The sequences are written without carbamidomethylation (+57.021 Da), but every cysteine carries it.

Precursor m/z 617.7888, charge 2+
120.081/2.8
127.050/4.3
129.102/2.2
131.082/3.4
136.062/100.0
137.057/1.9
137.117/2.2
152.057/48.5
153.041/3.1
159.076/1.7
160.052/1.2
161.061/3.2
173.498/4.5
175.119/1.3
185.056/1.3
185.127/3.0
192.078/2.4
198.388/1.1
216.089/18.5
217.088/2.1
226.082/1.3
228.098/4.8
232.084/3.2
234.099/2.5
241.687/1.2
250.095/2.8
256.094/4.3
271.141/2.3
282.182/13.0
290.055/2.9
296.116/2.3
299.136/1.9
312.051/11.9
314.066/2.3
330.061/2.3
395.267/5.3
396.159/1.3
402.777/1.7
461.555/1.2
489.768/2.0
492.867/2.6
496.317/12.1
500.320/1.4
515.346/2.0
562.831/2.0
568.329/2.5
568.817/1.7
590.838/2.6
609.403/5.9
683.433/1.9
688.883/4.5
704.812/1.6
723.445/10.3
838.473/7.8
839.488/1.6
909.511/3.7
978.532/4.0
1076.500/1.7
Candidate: SAS(+79.97)ADNLTLPR(+10.01)
Match probability: 99%
Could also be: none
Modified residues: phosphorylation on S3 and a heavy SILAC label on R11
Elemental formula: C41[13C]6H82N11[15N]4O21P
Calculated mass: 1233.5630 Da
Share of listed intensity explained: 23%
Bond coverage: 9 of 10
From protein: Cyclin-Y (CCNY, Q8ND76)
Order not shown by the fragments: S1-A2
Peak identities: a2 (131.08), b2 (159.08), y1 (185.13), b3-H3PO4 (228.10), y2 (282.18), b4-H3PO4 (299.14), y3 (395.27), y9-H3PO4(2+) (489.77), y4 (496.32), y5 (609.40), y6 (723.45), y7 (838.47), y7 isotope (839.49), y8 (909.51), y9-H3PO4 (978.53), y9 (1076.50)

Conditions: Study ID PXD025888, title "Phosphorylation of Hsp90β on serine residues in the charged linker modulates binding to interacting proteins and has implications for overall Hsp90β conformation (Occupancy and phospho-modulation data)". The specimen is from Homo sapiens. The experiment used Orbitrap Fusion as its mass spectrometer.